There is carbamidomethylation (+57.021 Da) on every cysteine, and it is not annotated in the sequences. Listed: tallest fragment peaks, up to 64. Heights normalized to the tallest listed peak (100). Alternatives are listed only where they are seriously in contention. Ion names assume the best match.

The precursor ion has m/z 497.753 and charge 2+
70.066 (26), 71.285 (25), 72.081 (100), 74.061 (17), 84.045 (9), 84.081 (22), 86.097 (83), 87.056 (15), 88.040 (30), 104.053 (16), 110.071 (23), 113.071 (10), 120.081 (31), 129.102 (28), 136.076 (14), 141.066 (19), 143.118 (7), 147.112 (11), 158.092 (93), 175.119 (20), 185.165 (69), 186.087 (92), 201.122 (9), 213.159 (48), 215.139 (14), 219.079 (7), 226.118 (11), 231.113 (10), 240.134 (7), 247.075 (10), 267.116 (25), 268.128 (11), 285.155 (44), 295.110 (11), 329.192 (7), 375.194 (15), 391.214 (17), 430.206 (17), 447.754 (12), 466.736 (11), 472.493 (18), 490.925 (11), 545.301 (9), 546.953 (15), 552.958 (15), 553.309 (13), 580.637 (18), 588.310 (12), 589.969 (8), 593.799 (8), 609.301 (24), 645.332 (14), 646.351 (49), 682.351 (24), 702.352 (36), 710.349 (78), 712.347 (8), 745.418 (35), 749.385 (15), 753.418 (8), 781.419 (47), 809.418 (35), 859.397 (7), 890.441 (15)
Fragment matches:
175.119	y1
609.301	y5
710.349	y6
809.418	y7
186.087	b2
285.155	b3
545.301	y5-CH4SO
646.351	y6-CH4SO
745.418	y7-CH4SO
268.128	b3-NH3
87.056	a1
158.092	a2
72.081	imm(V)
74.061	imm(T)
86.097	imm(L/I)
104.053	imm(M)
Peptide: NAVTSM(+15.99)SIR - near certain
Theoretical neutral mass: 993.4913 Da
Share of listed intensity explained: 46%
Bonds covered: 4 of 8

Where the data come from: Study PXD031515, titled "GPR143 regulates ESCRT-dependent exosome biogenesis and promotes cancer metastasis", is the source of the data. Sample from Homo sapiens. The mass spectrometer was Q Exactive.